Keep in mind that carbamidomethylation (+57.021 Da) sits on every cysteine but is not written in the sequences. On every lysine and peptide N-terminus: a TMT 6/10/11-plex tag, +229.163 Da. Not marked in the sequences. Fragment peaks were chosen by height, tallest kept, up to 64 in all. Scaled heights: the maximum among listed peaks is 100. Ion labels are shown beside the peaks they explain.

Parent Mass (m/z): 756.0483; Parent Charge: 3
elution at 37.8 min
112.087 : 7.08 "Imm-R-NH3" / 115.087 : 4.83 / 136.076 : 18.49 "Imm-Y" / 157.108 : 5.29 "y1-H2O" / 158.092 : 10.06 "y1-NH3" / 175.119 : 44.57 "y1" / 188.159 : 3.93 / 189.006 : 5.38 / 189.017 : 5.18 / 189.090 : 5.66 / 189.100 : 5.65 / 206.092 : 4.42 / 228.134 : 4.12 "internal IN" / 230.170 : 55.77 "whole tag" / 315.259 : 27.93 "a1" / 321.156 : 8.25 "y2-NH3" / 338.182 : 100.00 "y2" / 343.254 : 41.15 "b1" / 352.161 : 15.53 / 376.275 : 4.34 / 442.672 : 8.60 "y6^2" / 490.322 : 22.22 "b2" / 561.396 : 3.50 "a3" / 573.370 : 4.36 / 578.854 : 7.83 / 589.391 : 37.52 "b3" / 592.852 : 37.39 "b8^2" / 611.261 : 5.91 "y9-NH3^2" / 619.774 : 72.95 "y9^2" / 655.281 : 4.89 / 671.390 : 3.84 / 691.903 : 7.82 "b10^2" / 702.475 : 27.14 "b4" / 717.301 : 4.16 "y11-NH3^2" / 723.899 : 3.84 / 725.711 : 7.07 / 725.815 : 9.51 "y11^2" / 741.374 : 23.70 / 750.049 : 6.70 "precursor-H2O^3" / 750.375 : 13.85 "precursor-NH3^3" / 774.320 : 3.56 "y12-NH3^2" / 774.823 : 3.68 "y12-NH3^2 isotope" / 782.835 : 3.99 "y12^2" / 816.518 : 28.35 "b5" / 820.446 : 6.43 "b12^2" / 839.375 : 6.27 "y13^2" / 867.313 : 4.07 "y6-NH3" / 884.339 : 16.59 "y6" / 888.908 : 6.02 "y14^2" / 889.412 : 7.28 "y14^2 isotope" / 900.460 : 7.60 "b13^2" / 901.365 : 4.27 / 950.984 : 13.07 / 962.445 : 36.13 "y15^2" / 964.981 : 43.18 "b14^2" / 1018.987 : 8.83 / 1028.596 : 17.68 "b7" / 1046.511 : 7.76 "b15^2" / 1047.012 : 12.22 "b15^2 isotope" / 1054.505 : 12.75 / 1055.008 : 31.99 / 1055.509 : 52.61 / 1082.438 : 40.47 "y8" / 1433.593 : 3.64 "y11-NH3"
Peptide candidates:
1) IFVINPDRPTPCCEYR (confidence 99%)
PTMs: only the fixed ones; Mass error: -0.3 ppm; Bond coverage: 12 of 15; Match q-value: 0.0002; Protein match: Carbon starvation protein A (DQK91_07915, A0A6P1ZIV6); Position in protein: 25-40; Species: Oceanidesulfovibrio marinus

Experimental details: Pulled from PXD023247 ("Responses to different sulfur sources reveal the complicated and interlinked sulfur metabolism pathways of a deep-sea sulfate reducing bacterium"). The sample analysed here came from Oceanidesulfovibrio marinus. Experimental condition: run type: fraction series; strain: CS1; material: cells. Digestion: trypsin. Spectra were acquired by HCD fragmentation; the instrument was Q Exactive Plus.